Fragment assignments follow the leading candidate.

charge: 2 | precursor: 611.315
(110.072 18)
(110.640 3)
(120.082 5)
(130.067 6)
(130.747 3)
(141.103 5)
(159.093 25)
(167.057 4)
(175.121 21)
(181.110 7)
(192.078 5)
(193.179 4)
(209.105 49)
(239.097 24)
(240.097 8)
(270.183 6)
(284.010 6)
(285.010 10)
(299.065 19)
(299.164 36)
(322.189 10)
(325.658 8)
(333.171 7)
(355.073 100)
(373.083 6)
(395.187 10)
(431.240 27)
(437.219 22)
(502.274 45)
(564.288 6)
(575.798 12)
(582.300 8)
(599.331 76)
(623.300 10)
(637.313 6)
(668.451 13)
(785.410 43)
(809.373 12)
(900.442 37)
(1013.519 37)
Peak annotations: imm(H) at 110.072, imm(W) at 159.093, y1 at 175.121, a2 at 181.110, b2 at 209.105, b3 at 322.189, y3 at 431.240, b4 at 437.219, y4 at 502.274, y9++ at 575.798, y5-NH3 at 582.300, y5 at 599.331, b5 at 623.300, y6 at 785.410, y7 at 900.442, y8 at 1013.519
Interpretation: AHLDWPAQQR
ID confidence: secure, 99%
Calculated monoisotopic mass: 1220.6051 Da | Intensity explained: 59% | Bond coverage: 8 of 9 | Protein match: Perilipin-5 (PLIN5, Q00G26) | Stretches of unproven order: none

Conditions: Material from Homo sapiens was analysed. The fragmentation method was HCD.